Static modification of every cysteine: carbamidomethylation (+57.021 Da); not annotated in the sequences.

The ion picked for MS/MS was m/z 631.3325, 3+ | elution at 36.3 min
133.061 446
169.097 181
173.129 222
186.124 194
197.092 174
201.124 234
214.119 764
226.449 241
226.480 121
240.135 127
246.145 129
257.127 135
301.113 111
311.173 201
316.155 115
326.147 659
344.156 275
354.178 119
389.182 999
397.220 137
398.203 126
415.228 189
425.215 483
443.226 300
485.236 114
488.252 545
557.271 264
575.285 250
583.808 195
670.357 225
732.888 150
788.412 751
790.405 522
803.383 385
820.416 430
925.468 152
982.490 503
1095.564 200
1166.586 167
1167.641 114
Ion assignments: 389.182 internal-IGMS | 214.119 b2 | 788.412 y8 | 790.405 y17++ | 982.490 y10 | 1095.564 y11 | 583.808 y12++ | 186.124 a2 | 197.092 b2-NH3 | 925.468 y9 | 732.888 y16++ | 485.236 b5 | 301.113 internal-N[Deamidated]GGA
Suggested sequence: VNVN[Deamidated]GGAIAIGHPIGMSGAR
P(correct): 0.90
PTMs: deamidation on N4 | Formula: C80H134N26O25S | Calculated mass: 1890.9734 Da | Error: +1.2 ppm | Intensity explained: 41% | Residues the ladder does not order: V1-N2, G6-I8, P13-R20

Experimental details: Sample details: organism: Mycobacterium smegmatis; material: cell lysate immunoprecipitate; treatment: anti-FLAG pull-down; time: 12 h growth. Peptides were generated by digestion with trypsin. Tandem mass spectra were obtained on orbitrap by means of HCD fragmentation.